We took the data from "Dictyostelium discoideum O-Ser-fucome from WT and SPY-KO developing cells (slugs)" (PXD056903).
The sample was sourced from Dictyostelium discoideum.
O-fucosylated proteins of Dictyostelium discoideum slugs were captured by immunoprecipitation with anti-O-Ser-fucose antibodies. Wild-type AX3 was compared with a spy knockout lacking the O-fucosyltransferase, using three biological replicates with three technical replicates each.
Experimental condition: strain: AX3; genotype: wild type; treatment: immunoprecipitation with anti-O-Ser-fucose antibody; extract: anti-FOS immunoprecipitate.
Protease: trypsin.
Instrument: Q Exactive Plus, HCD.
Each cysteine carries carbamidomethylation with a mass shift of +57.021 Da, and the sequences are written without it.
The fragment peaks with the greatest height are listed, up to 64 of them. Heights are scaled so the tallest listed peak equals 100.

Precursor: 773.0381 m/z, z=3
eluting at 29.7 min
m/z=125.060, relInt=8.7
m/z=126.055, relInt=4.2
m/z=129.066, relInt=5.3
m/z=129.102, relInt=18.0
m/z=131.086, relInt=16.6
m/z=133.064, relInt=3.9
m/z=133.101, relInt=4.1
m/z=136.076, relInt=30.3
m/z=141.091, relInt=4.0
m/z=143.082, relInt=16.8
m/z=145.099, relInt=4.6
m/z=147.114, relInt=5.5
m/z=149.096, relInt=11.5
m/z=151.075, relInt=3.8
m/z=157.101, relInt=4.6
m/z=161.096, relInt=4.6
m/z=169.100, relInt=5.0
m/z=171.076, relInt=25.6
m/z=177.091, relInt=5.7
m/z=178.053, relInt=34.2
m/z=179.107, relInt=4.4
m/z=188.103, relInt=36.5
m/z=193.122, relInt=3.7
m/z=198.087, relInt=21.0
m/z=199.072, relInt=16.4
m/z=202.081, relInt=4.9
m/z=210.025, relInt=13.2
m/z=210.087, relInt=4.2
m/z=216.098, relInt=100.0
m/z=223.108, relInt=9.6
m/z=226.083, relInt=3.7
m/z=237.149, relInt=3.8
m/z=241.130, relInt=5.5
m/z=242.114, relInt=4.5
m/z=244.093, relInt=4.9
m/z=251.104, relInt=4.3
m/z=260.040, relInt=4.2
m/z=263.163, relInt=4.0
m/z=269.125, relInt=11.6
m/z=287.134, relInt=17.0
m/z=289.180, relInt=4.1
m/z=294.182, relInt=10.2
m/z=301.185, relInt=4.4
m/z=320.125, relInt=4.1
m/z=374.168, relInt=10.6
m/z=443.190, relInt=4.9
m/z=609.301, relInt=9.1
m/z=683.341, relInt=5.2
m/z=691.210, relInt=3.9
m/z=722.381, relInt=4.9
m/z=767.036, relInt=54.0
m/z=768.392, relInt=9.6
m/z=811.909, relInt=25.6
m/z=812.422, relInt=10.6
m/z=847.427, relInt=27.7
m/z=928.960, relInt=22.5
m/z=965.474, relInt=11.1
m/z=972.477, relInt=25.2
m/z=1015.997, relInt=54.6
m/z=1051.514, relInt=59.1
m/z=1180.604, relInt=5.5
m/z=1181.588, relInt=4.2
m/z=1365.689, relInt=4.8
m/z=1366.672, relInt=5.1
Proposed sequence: NTASSYASGINASKDQLNSNFK
Assignment confidence: secure, 99%
Explained intensity: 71%
Bonds covered: 14 of 21
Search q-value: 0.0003
Protein match: Uncharacterized protein (DDB_G0289693, Q54H57)
Species: Dictyostelium discoideum
Precursor neutral mass: 2316.092 Da
Order not shown by the fragments: N1-T2, G9-I10, N11-A12, S13-K14, D15-Q16, N18-N20
Interpreted peaks:
129.102	y1-H2O
136.076	immonium Y
147.114	y1
188.103	a2
198.087	b2-H2O
199.072	b2-NH3
202.081	NS internal
216.098	b2
223.108	SY-CO internal
244.093	DQ internal
251.104	SY internal
269.125	b3-H2O
287.134	b3
294.182	y2
374.168	b4
443.190	b5-H2O
609.301	y5
683.341	y12(2+)
722.381	y6
767.036	parent-H2O(3+)
768.392	y14(2+)
811.909	y15(2+)
847.427	y16(2+)
928.960	y17(2+)
965.474	y8
972.477	y18(2+)
1015.997	y19(2+)
1051.514	y20(2+)
1180.604	y10
1365.689	y12